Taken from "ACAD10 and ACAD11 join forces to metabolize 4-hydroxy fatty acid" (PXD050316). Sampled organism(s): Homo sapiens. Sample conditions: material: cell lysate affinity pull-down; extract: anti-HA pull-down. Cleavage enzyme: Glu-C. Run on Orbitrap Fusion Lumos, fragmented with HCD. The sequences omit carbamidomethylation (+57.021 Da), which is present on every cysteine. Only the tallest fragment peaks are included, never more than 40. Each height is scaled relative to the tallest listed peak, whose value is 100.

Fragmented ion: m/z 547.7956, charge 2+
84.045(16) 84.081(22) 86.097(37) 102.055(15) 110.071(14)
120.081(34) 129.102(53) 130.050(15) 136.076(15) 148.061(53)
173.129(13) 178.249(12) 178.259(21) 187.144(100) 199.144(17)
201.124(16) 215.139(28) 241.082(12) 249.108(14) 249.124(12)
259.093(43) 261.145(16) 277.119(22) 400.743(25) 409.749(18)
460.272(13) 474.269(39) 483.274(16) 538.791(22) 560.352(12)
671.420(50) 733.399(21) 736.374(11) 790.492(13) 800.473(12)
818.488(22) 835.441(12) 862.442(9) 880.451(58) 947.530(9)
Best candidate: TLTRAKFEE (prob. 99%)
Modified residues: none
Molecular formula: C48H79N13O16
Calculated monoisotopic mass: 1093.5768 Da
Error: -0.1 ppm
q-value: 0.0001
Source protein: Endoplasmic reticulum chaperone BiP (HSPA5, P11021)
Residues: 321-329
Protein's organism: Homo sapiens
Neutral mass: 1093.577 Da
Assigned peaks: Imm-E-H2O at 84.045, Imm-K-NH3 at 84.081, Imm-L/I at 86.097, Imm-E at 102.055, Imm-F at 120.081, y1-H2O at 130.050, y1 at 148.061, a2 at 187.144, b2 at 215.139, int(FE-CO) at 249.124, y2-H2O at 259.093, int(FE) at 277.119, b7-H2O++ at 400.743, b7++ at 409.749, b8++ at 474.269, p-H2O++ at 538.791, b6 at 671.420, a7 at 790.492, b7-H2O at 800.473, b7 at 818.488, y7-H2O at 862.442, y7 at 880.451, b8 at 947.530